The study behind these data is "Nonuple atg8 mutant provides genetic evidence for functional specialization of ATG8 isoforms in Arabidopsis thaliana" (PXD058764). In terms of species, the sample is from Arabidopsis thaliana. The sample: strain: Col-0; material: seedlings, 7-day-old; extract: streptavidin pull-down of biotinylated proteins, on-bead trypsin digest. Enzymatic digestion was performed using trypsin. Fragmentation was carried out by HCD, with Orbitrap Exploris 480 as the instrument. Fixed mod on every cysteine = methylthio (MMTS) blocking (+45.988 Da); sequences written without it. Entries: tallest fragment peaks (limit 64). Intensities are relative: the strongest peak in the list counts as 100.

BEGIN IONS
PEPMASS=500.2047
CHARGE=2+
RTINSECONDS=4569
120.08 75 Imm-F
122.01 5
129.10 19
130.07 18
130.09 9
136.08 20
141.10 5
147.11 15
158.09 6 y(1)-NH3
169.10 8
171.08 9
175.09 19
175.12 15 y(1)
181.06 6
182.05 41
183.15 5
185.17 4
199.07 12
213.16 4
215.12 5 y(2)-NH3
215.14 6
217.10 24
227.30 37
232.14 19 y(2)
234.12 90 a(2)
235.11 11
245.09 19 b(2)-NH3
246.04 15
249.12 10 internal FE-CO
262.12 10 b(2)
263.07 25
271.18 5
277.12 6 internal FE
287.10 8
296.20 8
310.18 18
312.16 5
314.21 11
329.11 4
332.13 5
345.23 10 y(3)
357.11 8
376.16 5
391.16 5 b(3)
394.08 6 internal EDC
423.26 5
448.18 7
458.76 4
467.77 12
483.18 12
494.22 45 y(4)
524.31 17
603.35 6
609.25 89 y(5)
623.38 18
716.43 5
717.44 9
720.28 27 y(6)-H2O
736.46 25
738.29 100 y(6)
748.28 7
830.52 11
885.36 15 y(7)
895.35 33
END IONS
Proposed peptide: NFEDCLGR
Reliability: 0.99
Formula: C40H62N12O14S2
Calculated monoisotopic mass: 998.3950 Da
Bond coverage: 7 of 7
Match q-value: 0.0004
Specificity: one end was not made by the enzyme